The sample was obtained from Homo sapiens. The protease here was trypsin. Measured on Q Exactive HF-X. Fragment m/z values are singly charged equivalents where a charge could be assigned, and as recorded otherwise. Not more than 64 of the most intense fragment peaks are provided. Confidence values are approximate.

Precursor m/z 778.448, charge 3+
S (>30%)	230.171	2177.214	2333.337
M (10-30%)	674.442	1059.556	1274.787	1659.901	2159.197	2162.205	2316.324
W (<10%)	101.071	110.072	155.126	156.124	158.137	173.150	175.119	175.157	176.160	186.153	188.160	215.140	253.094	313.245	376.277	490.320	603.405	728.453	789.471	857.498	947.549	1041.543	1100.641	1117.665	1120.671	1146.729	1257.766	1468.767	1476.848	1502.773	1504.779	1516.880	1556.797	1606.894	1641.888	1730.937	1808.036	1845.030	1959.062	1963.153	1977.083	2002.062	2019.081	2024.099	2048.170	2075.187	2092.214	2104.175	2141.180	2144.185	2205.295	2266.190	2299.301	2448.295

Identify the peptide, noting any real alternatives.
ELQK[TMT6plex]ESDQK[TMT6plex]DALNK[TMT6plex] - 99%

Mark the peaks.
  376.28 y1 +K[TMT6plex]
  490.32 y2 +N
  603.41 y3 +L
  674.44 y4 +A
  789.47 y5 +D
  1146.73 y6 +K[TMT6plex]
  1274.79 y7 +Q
  1476.85 y9 +SD
  1963.15 y11 +K[TMT6plex]E
  728.45 b4
  857.50 b5 +E
  1059.56 b7 +SD
  1659.90 b10 +QK[TMT6plex]D
  1730.94 b11 +A
  1257.77 y7-NH3
  1041.54 b7-H2O
  1641.89 b10-H2O
  215.14 a2
  2333.34 p
  101.07 immonium Q
  230.17 whole tag